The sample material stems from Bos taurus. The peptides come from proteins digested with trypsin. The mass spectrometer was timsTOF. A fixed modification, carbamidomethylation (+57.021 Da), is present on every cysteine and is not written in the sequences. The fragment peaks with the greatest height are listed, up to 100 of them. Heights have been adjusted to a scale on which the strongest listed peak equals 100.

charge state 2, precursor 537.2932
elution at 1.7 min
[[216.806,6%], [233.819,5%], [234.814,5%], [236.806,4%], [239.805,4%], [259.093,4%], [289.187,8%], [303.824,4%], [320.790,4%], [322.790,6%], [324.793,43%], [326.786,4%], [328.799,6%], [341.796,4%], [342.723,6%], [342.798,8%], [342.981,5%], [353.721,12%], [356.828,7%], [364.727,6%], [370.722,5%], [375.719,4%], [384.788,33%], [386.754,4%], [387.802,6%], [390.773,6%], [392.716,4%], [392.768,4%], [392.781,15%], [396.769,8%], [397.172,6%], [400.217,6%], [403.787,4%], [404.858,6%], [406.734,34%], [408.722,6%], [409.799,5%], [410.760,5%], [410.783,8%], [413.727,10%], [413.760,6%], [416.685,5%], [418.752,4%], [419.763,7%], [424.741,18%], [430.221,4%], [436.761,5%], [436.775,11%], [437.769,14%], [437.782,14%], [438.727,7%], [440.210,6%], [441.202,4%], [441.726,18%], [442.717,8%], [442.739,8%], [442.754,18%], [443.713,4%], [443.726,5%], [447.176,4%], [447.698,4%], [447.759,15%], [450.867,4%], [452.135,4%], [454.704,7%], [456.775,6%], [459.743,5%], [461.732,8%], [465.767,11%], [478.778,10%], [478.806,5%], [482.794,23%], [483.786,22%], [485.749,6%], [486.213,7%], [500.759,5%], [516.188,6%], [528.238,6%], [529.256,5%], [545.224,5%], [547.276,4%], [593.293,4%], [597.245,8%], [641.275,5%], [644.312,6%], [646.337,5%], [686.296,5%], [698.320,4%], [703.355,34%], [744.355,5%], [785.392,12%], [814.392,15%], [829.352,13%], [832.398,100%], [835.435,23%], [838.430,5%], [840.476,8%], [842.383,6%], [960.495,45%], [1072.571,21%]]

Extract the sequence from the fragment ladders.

With a charge of 2+, the precursor at m/z 537.2932 amounts to 1072.572 Da as a neutral molecule.

The y ladder begins at 19.018 (water plus a proton) and is read from the C-terminus:
y ion 289.187: +270.169 = a gap, left open
y ion 547.276: +258.089 = a gap consistent with E + E
y ion 646.337: +99.061 = V
y ion 703.355: +57.018 = G
y ion 832.398: +129.043 = E
y ion 960.495: +128.097 = K
Last y ion to whole peptide (MH+): 113.08 = L/I

Reading, N- to C-terminus: LKEGV<258.089><270.169> (unresolved stretches are given as masses). Read L as L or I.

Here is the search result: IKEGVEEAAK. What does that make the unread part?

258.089 Da is EE, whose residues add up to 258.085.
270.169 Da is AAK, whose residues add up to 270.169.
Calculated mass 1072.576 Da; observed 1072.572 Da.

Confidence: 99%
What each peak is: 289.187 y3; 400.217 y4-H2O; 529.256 y5-H2O; 547.276 y5; 646.337 y6; 703.355 y7; 785.392 b7; 814.392 y8-H2O; 832.398 y8; 838.430 b8-H2O; 960.495 y9